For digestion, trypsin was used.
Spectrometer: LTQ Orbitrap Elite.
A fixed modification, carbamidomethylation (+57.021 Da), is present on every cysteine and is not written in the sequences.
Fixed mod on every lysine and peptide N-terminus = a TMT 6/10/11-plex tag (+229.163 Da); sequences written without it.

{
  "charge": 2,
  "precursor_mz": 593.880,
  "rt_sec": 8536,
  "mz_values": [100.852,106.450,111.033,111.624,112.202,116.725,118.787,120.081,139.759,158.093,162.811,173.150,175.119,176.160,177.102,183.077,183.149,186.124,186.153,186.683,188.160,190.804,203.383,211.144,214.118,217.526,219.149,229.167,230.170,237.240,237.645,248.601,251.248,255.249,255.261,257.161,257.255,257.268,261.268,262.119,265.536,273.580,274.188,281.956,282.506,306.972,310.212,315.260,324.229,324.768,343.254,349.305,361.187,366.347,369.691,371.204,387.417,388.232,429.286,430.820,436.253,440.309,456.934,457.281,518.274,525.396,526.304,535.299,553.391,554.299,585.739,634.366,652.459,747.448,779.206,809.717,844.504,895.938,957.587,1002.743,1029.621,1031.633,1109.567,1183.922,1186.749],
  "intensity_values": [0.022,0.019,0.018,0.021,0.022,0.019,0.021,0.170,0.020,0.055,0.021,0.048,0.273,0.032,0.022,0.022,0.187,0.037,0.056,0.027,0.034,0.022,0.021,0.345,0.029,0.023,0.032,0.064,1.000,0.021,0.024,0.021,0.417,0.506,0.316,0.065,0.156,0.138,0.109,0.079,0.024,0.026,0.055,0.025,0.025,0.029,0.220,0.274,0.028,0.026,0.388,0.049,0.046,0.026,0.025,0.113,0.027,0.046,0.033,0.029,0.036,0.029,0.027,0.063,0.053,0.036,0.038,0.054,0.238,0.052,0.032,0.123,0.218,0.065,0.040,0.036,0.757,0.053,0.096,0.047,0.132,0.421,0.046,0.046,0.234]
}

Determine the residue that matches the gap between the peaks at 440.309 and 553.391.
They sit 113.082 apart, and that matches leucine or isoleucine (L/I) (residue mass 113.084).

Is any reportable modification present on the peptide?
None to report.

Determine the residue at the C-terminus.
Arginine (R)

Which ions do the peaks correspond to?
y1 +R 175.119
y2 +V 274.188
y3 +N 388.232
y4 +F 535.299
y5 +V 634.366
y6 +L 747.448
y7 +P 844.504
b1 +L 343.254
b2 +P 440.309
b3 +L 553.391
b4 +V 652.459
y1-NH3 158.093
y2-NH3 257.161
y3-NH3 371.204
y4-NH3 518.274
a1 315.260
a3 525.396
prec 1186.749
internal PLV 310.212
internal VFN 361.187
internal PLVF 457.281
imm F 120.081
intact tag 230.170

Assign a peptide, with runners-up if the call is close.
LPLVFNVR, firm

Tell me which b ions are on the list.
b1, b2, b3 and b4.

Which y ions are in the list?
y1, y2, y3, y4, y5, y6 and y7.